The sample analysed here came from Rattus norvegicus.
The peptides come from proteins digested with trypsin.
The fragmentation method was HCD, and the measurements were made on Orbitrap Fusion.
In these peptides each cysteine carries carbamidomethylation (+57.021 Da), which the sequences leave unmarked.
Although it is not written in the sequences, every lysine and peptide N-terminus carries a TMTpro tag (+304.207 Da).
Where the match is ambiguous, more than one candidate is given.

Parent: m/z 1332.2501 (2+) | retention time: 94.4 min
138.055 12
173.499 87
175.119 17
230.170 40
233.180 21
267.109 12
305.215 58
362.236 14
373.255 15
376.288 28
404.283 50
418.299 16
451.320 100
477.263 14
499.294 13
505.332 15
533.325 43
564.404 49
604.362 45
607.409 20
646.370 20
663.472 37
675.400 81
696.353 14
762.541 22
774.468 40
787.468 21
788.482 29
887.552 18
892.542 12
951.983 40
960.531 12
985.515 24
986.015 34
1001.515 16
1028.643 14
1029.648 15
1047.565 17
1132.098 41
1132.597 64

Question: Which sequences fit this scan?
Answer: VEAAVGESLFQEAHEVVLK (prob. 99%)

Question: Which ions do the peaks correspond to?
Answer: 267.11: HE internal; 305.22: whole tag; 376.29: a1; 404.28: b1; 451.32: y1; 505.33: a2; 533.33: b2; 564.40: y2; 604.36: b3; 663.47: y3; 675.40: b4; 762.54: y4; 774.47: b5; 960.53: b7; 1028.64: y6; 1029.65: y6 13C; 1047.57: b8